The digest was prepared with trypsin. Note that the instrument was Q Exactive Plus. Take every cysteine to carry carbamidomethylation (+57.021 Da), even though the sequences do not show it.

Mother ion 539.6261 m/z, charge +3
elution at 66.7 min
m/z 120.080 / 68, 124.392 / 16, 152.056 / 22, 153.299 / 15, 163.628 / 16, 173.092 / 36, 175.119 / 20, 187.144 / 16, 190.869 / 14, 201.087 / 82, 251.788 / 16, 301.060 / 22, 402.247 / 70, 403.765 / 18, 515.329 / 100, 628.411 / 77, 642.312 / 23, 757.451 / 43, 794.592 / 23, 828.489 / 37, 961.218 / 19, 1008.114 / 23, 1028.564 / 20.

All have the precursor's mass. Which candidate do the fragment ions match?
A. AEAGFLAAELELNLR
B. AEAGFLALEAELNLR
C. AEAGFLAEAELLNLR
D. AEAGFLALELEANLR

C.

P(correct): 99%
Labelled peaks:
120.080  imm. F
173.092  a2
175.119  y1
201.087  b2
402.247  y3
515.329  y4
628.411  y5
642.312  b7-H2O
757.451  y6
828.489  y7
1028.564  y9